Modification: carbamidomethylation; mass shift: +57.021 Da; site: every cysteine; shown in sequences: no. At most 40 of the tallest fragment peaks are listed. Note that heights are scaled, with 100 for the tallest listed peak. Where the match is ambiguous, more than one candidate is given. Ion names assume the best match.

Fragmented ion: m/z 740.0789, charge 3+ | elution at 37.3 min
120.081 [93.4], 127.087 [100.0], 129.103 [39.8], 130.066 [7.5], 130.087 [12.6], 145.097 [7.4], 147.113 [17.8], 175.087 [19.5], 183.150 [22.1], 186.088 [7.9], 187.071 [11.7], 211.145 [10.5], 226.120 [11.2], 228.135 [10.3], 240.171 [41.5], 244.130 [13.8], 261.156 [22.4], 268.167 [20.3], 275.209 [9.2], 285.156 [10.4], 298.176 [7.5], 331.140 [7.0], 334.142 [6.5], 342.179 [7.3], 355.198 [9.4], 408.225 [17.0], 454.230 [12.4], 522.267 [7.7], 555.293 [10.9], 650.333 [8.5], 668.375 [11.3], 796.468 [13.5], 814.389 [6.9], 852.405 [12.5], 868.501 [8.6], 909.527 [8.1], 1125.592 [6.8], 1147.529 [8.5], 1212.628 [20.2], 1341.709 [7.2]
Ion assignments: y1 +K at 147.113; y2 +N at 261.156; y3 +F at 408.225; y4 +F at 555.293; y5 +L at 668.375; y8 +AVA at 909.527; y10 +SE at 1125.592; y11 +S at 1212.628; b8 at 796.468; y1-H2O at 129.103; y1-NH3 at 130.087; y2-NH3 at 244.130; b2-NH3 at 211.145; b3-NH3 at 268.167; int GQ at 186.088; int IN at 228.135; int VGQ at 285.156; int PLS at 298.176; int VGQG at 342.179; imm. F at 120.081
Peptide candidates:
1. KVGQGVINPLSSEAVALFFNK (0.90)
Share of listed intensity explained: 53%; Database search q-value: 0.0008; From protein: Scleritin (I1VRM5); Location: 36-56; Residues whose order the peaks leave open: K1-N8, P9-L10, S12-E13, A14-A16

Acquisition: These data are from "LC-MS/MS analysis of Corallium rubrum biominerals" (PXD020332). The sample material stems from Corallium rubrum. The peptides come from proteins digested with trypsin. Acquisition instrument: Q Exactive HF.